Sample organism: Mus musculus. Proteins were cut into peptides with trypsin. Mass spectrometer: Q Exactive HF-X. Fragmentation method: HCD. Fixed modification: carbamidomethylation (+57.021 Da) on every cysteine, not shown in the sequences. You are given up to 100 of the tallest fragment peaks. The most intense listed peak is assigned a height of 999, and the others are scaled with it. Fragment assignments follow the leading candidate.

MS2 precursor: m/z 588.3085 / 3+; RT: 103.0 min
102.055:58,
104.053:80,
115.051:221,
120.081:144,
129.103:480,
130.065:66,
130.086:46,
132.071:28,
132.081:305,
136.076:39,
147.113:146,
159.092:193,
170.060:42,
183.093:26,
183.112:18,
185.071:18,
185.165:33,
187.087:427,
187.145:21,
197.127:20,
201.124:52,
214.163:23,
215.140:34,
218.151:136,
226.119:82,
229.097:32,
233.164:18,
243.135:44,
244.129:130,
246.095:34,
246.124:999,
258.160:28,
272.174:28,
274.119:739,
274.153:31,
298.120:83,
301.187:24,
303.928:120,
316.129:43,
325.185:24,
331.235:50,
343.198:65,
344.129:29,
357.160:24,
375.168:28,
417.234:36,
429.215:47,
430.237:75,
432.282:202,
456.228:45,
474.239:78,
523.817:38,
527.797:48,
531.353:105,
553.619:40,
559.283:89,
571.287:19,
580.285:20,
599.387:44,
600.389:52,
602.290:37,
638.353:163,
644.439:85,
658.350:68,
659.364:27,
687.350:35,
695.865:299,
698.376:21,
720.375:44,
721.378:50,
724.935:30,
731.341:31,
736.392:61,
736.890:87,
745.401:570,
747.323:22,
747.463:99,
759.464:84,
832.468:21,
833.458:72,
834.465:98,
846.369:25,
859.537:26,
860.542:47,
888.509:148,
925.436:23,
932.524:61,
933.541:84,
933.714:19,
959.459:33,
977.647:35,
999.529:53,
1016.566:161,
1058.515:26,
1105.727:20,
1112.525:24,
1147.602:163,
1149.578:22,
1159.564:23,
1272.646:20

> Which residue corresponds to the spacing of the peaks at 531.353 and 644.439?
The gap equals 113.086 and corresponds to leucine or isoleucine (L/I), which has a residue mass of 113.084.

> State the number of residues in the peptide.
Residues: 15.

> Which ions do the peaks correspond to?
a2 246.124
b2 274.119
y13^2 745.401
y1-H2O 129.103
y12^2 695.865
y4 432.282
imm. W 159.092
y11^2 638.353
y10 1147.602
y9 1016.566
y8 888.509
y1 147.113
y2 218.151
int DK 244.129
y5 531.353
y13-NH3^2 736.890
y6 644.439
y7 759.464
imm. M 104.053
int VDKM 474.239
int VDK 343.198
y13-H2O^2 736.392
imm. E 102.055
y9-NH3 999.529
y2-NH3 201.124
y3 331.235
y1-NH3 130.086
y12-NH3^2 687.350
int TL 215.140
int DKM 375.168
int TL-CO 187.145
int TL-H2O 197.127

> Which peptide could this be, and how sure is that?
1. SWVDKMQEDLVTLAK (very strong)

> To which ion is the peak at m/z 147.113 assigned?
The annotation at m/z 147.113 is y1, which stands for the last residue (K), charge 1+.

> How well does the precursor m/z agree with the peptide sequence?
Calculated m/z: 588.3063; error: +3.7 ppm.

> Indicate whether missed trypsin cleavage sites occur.
The peptide has 1, after K5.

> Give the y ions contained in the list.
y1, y2, y3, y4, y5, y6, y7, y8, y9, y10, y11, y12 and y13.